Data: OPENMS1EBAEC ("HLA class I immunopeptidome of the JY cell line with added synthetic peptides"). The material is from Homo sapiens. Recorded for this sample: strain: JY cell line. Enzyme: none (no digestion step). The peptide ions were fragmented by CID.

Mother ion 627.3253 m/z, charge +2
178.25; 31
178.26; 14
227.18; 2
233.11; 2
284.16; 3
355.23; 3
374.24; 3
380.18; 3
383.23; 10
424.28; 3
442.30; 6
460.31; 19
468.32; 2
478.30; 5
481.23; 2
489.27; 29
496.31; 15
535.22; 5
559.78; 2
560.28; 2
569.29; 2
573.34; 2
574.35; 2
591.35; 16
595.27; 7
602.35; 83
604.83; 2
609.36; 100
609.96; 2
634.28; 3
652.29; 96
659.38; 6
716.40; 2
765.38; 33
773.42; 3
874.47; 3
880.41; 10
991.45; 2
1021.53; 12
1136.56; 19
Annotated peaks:
233.11	y2 +DV
380.18	y3 +F
481.23	y4 +T
595.27	y6 +GG
652.29	y7 +G
765.38	y8 +L
880.41	y9 +D
227.18	b2 +LI
374.24	b3 +F
489.27	b4 +D
602.35	b5 +L
659.38	b6 +G
716.40	b7 +G
773.42	b8 +G
874.47	b9 +T
1021.53	b10 +F
1136.56	b11 +D
634.28	y7-H2O
Best candidate: LIFDLGGGTFDV (confident)
Chemical formula: C59H88N12O18
Calculated mass: 1252.6340 Da
Share of listed intensity explained: 56%
Bonds covered: 10 of 11
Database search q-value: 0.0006